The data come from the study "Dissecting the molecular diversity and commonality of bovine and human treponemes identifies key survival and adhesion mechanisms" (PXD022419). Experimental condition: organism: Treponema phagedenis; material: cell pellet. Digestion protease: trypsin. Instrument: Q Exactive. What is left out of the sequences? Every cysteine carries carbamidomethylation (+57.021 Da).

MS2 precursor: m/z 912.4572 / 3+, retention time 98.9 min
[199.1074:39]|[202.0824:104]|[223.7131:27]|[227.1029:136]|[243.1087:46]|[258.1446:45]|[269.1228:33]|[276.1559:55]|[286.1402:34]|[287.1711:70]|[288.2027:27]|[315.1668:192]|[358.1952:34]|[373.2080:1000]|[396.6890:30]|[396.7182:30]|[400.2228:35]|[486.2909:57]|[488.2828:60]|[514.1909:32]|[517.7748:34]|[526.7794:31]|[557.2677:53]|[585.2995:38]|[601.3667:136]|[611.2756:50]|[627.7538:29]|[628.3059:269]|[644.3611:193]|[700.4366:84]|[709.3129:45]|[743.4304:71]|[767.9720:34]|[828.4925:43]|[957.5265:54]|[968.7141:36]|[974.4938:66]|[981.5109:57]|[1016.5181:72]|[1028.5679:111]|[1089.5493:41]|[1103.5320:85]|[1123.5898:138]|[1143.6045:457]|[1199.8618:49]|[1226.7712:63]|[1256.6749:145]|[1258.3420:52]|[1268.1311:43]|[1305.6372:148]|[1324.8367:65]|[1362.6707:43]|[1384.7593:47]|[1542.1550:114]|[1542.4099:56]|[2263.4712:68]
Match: [Carbamyl]-SALQNASSIASLMLTTECAVASIPEK, 0.85; another sequence or form, 0.15
Chemical formula: C114H195N31O42S2; Monoisotopic mass: 2734.3517 Da; Precursor error: -0.7 ppm; Explained intensity: 50%; Backbone bonds with an ion: 12 of 25
Annotation:
y2	276.1559
y3	373.2080
y4	486.2909
y6	644.3611
y7	743.4304
y9	974.4938
y10	1103.5320
y12	1305.6372
b2	202.0824
b3	315.1668
b5	557.2677
b6	628.3059
y2-H2O	258.1446
b6-NH3	611.2756
int PE-CO	199.1074
int PE	227.1029
int QN	243.1087